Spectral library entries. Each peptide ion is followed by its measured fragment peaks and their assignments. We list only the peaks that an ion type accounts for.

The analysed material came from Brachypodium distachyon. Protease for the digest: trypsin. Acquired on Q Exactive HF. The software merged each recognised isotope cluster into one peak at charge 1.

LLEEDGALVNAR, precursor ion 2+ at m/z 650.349
175.119 11 y1
199.181 100 a2
215.138 6 internal-LE-CO
227.175 47 b2
231.098 4 internal-EE-CO
241.082 8 internal-EE-H2O
242.150 4 internal-GAL
243.133 13 internal-LE
244.093 5 internal-DGA
246.156 5 y2
259.092 9 internal-EE
343.171 4 y3-NH3
356.109 7 internal-EED-H2O
356.220 13 b3
360.199 18 y3
374.121 3 internal-EED
459.268 26 y4
572.352 29 y5
643.391 7 y6
700.410 53 y7
815.437 46 y8
944.482 49 y9
1055.515 7 y10-H2O
1056.501 3 y10-NH3
1073.523 66 y10
1186.612 5 y11
Confidence: almost certain, 99%

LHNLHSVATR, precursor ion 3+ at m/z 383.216
110.072 100 immonium H
175.119 52 y1
251.150 20 b2
347.202 23 y3
365.192 20 b3
446.275 15 y4
533.302 27 y5
Confidence: almost certain, 99%

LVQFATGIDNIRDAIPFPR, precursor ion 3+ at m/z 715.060
120.081 13 immonium F
143.118 8 internal-GI-CO
171.112 6 internal-GI
175.119 9 y1
185.165 74 a2
213.160 31 b2
228.135 15 internal-VQ
248.139 12 internal-QF-CO
255.145 9 y2-NH3
276.134 9 internal-QF
341.218 30 b3
347.171 6 internal-QFA
516.295 27 y4
700.413 22 y6
1198.678 19 y10
1313.700 14 y11
1483.804 38 y13
1584.858 49 y14
1655.884 76 y15
1802.950 100 y16
1912.999 17 y17-H2O
1913.977 16 y17-NH3
1931.014 45 y17
Confidence: almost certain, 99%